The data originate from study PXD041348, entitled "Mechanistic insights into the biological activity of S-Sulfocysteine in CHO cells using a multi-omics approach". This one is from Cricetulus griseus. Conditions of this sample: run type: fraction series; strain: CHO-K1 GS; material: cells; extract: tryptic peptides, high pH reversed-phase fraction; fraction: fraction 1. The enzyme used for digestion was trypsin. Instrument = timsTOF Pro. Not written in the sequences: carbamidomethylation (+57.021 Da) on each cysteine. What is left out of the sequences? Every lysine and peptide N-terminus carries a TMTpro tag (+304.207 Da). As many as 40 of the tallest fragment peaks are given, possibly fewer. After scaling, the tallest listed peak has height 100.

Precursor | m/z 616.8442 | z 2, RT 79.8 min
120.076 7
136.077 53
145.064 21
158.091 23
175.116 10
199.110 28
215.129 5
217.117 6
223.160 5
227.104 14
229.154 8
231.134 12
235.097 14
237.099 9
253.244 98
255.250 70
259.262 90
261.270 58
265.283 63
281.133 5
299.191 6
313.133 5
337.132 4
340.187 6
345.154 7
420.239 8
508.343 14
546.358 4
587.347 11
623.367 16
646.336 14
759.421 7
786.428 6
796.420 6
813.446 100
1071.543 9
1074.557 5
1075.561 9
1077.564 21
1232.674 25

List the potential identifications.
DPEILEGR, probability 95%

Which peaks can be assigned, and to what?
813.45: y7
1232.67: precursor
158.09: y1-NH3
646.34: b3
587.35: y5
175.12: y1
420.24: b1
759.42: b4
796.42: y7-NH3
340.19: internal-PEI

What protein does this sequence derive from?
S-methyl-5'-thioadenosine phosphorylase (MTAP, G3I0I7), residues 22 to 29.